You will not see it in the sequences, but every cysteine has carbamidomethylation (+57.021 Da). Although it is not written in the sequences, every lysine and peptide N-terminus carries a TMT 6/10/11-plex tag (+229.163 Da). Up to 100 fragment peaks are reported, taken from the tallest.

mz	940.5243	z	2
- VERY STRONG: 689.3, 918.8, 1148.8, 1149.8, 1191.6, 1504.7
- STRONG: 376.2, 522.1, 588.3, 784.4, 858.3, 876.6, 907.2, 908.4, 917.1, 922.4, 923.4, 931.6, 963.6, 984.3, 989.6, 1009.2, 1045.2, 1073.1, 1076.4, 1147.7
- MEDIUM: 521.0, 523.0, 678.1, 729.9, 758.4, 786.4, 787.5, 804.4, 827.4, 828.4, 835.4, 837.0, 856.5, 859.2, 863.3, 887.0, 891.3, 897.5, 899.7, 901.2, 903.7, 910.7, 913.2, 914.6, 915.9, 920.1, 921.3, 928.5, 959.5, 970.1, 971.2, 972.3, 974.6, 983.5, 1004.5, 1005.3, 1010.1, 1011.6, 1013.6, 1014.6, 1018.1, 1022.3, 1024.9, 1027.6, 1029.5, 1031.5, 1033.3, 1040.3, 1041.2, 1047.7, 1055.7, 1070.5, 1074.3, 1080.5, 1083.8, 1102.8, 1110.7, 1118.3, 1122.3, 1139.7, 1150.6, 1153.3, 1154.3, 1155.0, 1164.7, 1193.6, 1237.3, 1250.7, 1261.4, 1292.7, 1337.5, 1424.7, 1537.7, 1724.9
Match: LLSSGFEIDTPDK (secure, 99%)
Mods: only the fixed ones
Chemical formula: C79[13C]8H140N16[15N]2O27
Error: -0.2 ppm
Matched intensity: 24%
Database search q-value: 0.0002
Protein: Serine/threonine-protein phosphatase 6 regulatory ankyrin repeat subunit B (ANKRD44, Q8N8A2)
Residues: 391-403
Stretches of unproven order: F6-E7, P11-D12
Fragment assignments:
- 376.2: y1
- 588.3: y3
- 689.3: y4
- 804.4: y5
- 1193.6: y8
- 1250.7: y9
- 1337.5: y10
- 1424.7: y11
- 1537.7: y12
- 963.6: b7
- 1076.4: b8
- 1191.6: b9
- 1292.7: b10
- 1504.7: b12
- 786.4: y5-18
- 1029.5: y7-17
- 931.6: precursor-18^2+

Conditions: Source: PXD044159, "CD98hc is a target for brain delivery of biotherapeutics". The sample was obtained from Homo sapiens. Protease for the digest: trypsin. Tandem mass spectra were obtained on Orbitrap Fusion by means of CID fragmentation. MS2 resolution: low (0.5 m/z tolerance).